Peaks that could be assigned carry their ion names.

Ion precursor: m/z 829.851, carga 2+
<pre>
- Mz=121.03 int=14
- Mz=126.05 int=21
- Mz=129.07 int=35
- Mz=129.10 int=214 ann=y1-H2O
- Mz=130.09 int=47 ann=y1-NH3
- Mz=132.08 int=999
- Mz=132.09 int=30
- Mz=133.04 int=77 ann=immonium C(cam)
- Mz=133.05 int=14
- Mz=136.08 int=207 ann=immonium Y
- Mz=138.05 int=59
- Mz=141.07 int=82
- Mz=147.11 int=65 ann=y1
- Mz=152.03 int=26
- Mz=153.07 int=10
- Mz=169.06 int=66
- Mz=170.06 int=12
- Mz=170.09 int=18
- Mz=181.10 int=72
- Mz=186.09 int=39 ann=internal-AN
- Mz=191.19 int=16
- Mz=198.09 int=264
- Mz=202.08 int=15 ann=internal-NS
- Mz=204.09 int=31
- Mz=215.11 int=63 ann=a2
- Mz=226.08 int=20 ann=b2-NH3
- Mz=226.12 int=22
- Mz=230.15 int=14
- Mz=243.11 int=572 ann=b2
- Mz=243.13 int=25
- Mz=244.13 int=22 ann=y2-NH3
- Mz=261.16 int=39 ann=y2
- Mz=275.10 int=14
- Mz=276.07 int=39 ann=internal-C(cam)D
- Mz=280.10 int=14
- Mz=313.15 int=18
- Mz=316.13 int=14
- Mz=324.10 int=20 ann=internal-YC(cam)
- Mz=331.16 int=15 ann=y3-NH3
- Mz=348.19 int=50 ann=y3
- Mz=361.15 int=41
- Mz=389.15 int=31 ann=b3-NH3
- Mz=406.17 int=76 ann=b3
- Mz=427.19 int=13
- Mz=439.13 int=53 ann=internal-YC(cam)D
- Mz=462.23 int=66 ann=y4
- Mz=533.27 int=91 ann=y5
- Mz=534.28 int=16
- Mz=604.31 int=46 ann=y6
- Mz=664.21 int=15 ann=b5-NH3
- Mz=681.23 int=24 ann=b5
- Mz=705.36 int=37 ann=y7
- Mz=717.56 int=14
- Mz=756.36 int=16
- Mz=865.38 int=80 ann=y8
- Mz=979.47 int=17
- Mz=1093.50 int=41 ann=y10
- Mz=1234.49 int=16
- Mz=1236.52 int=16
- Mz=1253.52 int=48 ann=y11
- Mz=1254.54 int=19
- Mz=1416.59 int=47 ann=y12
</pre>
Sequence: (cam)-GQYC(cam)DIC(cam)TAANSNK (favoured, 65%); or something else (outside chance, 35%)
Measured neutral mass: 1657.687 Da

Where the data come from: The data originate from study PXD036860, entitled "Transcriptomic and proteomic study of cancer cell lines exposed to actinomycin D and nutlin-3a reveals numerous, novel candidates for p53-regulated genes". This sample is of Homo sapiens origin. Sample conditions: strain: A549; time: 48 h; medium: DMEM + 10% FBS 24 h, then serum-free DMEM 24 h. Digest: trypsin. Recorded with HCD fragmentation (instrument: Q Exactive).